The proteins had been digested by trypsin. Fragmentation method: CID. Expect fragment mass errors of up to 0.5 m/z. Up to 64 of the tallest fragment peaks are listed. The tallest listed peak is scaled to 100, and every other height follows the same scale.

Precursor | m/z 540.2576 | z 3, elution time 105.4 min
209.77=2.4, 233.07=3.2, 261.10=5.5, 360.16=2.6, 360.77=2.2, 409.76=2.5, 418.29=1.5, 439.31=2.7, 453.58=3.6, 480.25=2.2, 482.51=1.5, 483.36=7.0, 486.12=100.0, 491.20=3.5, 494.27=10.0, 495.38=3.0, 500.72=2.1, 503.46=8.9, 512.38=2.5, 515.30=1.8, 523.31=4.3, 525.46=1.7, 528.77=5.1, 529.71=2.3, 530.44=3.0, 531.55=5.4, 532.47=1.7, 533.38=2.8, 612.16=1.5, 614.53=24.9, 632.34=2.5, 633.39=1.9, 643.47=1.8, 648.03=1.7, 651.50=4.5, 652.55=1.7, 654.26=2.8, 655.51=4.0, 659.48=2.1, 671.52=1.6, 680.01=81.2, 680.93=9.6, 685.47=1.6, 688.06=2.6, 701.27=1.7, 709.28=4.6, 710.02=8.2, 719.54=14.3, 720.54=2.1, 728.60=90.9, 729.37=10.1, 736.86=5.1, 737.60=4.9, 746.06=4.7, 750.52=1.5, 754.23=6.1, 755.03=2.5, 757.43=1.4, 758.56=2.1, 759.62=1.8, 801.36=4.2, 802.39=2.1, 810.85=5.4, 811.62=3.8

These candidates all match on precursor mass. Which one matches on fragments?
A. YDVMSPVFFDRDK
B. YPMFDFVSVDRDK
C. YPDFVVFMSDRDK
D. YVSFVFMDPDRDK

The answer is B, YPMFDFVSVDRDK. Match counts for b and y ions: 7 for A, 15 for B, 8 for C and 6 for D.

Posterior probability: 0.99
Marked peaks: 261.10 is b(2), 483.36 is y(8)(2+), 486.12 is y(12)(3+), 494.27 is b(8)(2+), 533.38 is y(4), 614.53 is y(10)(2+), 632.34 is y(5), 654.26 is b(5), 680.01 is y(11)(2+), 719.54 is y(6) or y(12)-18(2+), 728.60 is y(12)(2+), 736.86 is b(12)(2+), 801.36 is b(6), 802.39 is b(6) isotope